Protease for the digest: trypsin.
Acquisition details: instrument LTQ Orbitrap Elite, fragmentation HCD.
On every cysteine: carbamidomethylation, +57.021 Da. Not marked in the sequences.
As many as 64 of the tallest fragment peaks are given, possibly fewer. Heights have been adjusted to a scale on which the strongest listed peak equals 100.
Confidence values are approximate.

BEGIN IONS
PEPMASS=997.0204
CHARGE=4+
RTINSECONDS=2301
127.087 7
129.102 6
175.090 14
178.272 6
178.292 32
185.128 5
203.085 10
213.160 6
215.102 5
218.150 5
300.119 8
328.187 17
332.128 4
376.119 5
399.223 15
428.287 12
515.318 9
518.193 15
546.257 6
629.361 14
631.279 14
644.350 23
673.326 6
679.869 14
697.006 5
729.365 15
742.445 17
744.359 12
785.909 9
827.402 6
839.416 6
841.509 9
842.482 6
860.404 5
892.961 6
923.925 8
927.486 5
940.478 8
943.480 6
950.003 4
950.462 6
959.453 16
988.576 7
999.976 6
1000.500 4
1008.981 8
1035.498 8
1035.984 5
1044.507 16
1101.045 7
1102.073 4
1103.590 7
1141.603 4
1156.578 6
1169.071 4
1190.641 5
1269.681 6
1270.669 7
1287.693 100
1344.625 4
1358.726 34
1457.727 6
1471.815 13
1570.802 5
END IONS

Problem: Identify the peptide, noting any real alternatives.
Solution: AMEDAILTLCEQLKDDAVALVDVIAPSDFVLNSPIAK
Conf.: confident

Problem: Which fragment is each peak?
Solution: 129.102 [y1-H2O], 175.090 [a2], 185.128 [internal AI], 203.085 [b2], 213.160 [internal LV], 215.102 [internal VD], 218.150 [y2], 300.119 [internal PSD], 328.187 [internal LVD], 332.128 [b3], 376.119 [internal MED], 399.223 [internal ALVD], 428.287 [y4], 515.318 [y5], 518.193 [b5], 546.257 [internal PSDFV], 629.361 [y6], 631.279 [b6], 644.350 [y12++], 679.869 [y13++], 742.445 [y7], 744.359 [b7], 827.402 [b8-H2O], 841.509 [y8], 923.925 [b16++], 940.478 [b9-H2O], 959.453 [b17++], 988.576 [y9], 999.976 [b18-H2O++], 1008.981 [b18++], 1035.498 [b19-H2O++], 1035.984 [b19-NH3++], 1044.507 [b19++], 1101.045 [b20++], 1190.641 [y11], 1269.681 [y12-H2O], 1270.669 [y12-NH3], 1287.693 [y12], 1358.726 [y13], 1471.815 [y14]

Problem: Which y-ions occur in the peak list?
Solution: y2, y4, y5, y6, y7, y8, y9, y11, y12, y13 and y14.

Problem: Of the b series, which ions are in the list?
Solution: b2, b3, b5, b6, b7, b16, b17, b18, b19 and b20.

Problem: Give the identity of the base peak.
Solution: The annotation at m/z 1287.693 is y12, which stands for the last 12 residues (PSDFVLNSPIAK), charge 1+.